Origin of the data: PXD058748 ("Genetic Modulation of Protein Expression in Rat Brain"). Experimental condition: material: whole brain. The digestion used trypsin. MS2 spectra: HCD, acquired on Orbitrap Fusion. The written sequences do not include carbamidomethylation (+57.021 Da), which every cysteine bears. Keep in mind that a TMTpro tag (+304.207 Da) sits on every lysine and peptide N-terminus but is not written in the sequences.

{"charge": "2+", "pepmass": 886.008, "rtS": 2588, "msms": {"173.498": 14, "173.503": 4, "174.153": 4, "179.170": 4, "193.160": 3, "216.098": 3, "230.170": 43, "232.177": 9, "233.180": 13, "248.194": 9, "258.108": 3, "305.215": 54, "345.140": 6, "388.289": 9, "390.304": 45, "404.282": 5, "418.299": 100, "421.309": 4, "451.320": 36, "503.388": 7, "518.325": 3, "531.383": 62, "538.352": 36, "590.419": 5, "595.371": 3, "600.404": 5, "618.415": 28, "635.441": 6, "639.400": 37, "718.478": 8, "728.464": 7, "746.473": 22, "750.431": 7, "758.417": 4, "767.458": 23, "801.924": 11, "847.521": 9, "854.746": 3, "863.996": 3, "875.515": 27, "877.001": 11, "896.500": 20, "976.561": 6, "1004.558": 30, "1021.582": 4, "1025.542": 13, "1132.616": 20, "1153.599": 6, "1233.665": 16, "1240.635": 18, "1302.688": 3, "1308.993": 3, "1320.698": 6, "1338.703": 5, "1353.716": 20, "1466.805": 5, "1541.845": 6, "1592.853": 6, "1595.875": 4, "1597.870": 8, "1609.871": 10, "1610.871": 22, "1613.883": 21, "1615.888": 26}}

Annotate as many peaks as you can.
216.098  int SQ
258.108  int QE
305.215  intact tag
345.140  int SQE
390.304  a1
418.299  b1
451.320  y1
503.388  a2
531.383  b2
538.352  y2
590.419  a3
600.404  b3-H2O
618.415  b3
639.400  y3
718.478  a4
728.464  b4-H2O
746.473  b4
750.431  y4-NH3
767.458  y4
847.521  a5
875.515  b5
877.001  precursor-H2O²⁺
896.500  y5
976.561  a6
1004.558  b6
1025.542  y6
1132.616  b7
1153.599  y7
1233.665  b8
1240.635  y8
1302.688  b9-H2O
1320.698  b9
1353.716  y9

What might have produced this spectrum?
LLSQEEQTSK
Assignment confidence: 0.99

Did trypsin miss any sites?
No missed cleavages.

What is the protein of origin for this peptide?
Ras/Rap GTPase-activating protein SynGAP (Syngap1, Q9QUH6), residues 1223 to 1232.